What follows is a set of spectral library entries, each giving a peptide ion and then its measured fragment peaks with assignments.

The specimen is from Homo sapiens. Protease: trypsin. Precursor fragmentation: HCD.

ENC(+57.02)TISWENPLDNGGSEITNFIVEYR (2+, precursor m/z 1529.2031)
136.091 12
175.118 17 y1
181.754 12
226.081 18 b2-H2O
244.091 17 b2
274.117 20 int SW
334.678 12
338.180 84 y2
378.137 44
386.112 20 b3-H2O
396.148 59
403.159 14 int SWE
414.160 26
428.513 11
467.222 66 y3
469.149 30
470.131 16
478.073 13
487.159 37 b4-H2O
514.883 12
524.299 13
524.911 11
539.066 12
566.290 55 y4
570.505 12
582.232 30
588.697 12
600.244 22 b5-H2O
613.417 13
618.253 13 b5
679.375 36 y5
705.638 13
721.289 13
744.683 13
748.605 16
750.038 12
761.641 12
772.342 12
826.447 28 y6
835.177 13
840.355 12
888.136 16
888.672 14
914.807 13
940.493 30 y7
949.649 13
962.972 13
974.443 19
1041.526 60 y8
1080.410 14
1083.443 17
1123.498 16
1154.629 38 y9
1198.078 17
1211.637 13
1238.515 13
1484.752 42
1571.615 17
1598.769 100 y14
1599.797 24
1713.830 24
1774.664 17
1923.931 96 y17
1924.970 30
Estimated probability: 99%

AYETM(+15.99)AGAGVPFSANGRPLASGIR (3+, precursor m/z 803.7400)
127.087 4
129.103 3
136.076 14 imm Y
175.119 8 y1
185.092 3
199.181 5
207.114 26 a2
213.088 4
214.054 4
219.080 3 int M(+15.99)A
227.176 8
235.108 19 b2
237.136 4
249.092 7 int TM(+15.99)
258.161 5
286.156 7
288.204 3 y2
302.115 6
320.128 4 int TM(+15.99)A
342.113 3
350.218 3
360.123 7
364.152 6 b3
401.183 7
431.160 6
447.188 5 b4-H2O
464.232 4
465.196 5 b4
488.182 3
594.224 4 b5-H2O
599.840 3 y12++
601.342 3
612.233 5 b5
665.258 3 b6-H2O
683.256 3
695.364 8
698.703 3
704.371 3
713.424 7
713.888 5
721.899 86 y14++
771.433 9 y15++
771.935 10 y15++ isotope
776.414 4
782.411 6 p-CH4SO+++
782.741 11 p-CH4SO+++ isotope
798.073 5
799.944 60 y16++
833.430 3
835.462 27 y17++
850.457 8
855.466 3 y18-NH3++
863.974 100 y18++
868.362 3
899.493 81 y19++
927.455 24
941.011 13 y20-CH4SO++
973.011 22 y20++
991.536 13 y21-CH4SO++
1023.539 17 y21++
1042.483 15
1056.061 7 y22-CH4SO++
1088.060 7 y22++
1425.762 5 y14-NH3
Estimated probability: 99%

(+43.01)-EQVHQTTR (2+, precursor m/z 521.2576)
101.071 25 imm Q
102.055 10 imm E
110.071 24 imm H
129.066 4
129.102 3
145.061 12 a1
147.076 3
147.112 3
158.092 4 y1-NH3
159.112 2
173.055 30 b1
175.118 15 y1
190.082 6
200.139 3
201.123 5
237.134 4 int VH
240.097 11
258.108 15
266.125 3 int HQ
273.119 4 a2
276.166 6 y2
283.103 3 b2-H2O
284.085 4 b2-NH3
301.113 54 b2
304.151 3
311.170 2
321.669 47 y5++
338.132 1
339.166 1
347.685 2
355.161 2
365.193 2 int QVH
371.203 19 y6++
372.186 3 a3
373.218 2
377.213 24 y3
400.181 9 b3
417.716 2
418.209 3
421.214 2
426.226 21 y7-H2O++
426.721 29 y7-NH3++
435.232 12 y7++
448.229 2
476.225 4
482.235 16
487.262 6 y4-H2O
488.247 5 y4-NH3
490.748 60
499.753 52
504.231 9
505.272 52 y4
509.246 3 a4
512.251 6 p-H2O++
512.743 37 p-NH3++
537.241 8 b4
598.299 2
625.305 3 y5-NH3
642.330 100 y5
652.313 3
665.299 4 b5
694.358 2
741.398 35 y6
869.459 10 y7
Estimated probability: 99%